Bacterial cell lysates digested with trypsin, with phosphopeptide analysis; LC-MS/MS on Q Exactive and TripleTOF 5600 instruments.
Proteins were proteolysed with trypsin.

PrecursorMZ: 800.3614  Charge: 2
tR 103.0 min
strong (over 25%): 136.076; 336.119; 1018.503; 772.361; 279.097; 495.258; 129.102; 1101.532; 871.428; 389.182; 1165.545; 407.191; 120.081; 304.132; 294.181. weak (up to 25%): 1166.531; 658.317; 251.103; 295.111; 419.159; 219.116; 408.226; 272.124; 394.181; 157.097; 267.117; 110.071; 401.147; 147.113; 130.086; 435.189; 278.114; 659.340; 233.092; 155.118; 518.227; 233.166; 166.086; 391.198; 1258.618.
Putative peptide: YDGVM(ox)FVNYSNFK, high
Modifications: oxidation on M5
Chemical formula: C74H102N16O22S
Calculated mass: 1598.7075 Da
Intensity explained: 87%
Bonds covered: 11 of 12
Source protein: Cag pathogenicity island protein CagA (CagA, A0A097ZNM1)
Protein positions: 500-512
Species: Helicobacter pylori
Observed mass: 1598.708 Da
Interpreted peaks: 120.081 imm(F) | 129.102 y1-H2O | 130.086 y1-NH3 | 136.076 imm(Y) | 147.113 y1 | 157.097 internal-GV | 251.103 a2 | 267.117 internal-M(ox)F-CO | 272.124 internal-DGV | 278.114 internal-NY | 279.097 b2 | 294.181 y2 | 295.111 internal-M(ox)F | 304.132 internal-GVM(ox) | 336.119 b3 | 391.198 y3-NH3 | 394.181 internal-VM(ox)F | 407.191 a4 | 408.226 y3 | 419.159 internal-DGVM(ox) | 435.189 b4 | 495.258 y4 | 518.227 b5-CH4SO | 658.317 y5 | 772.361 y6 | 871.428 y7 | 1018.503 y8 | 1101.532 y9-CH4SO | 1165.545 y9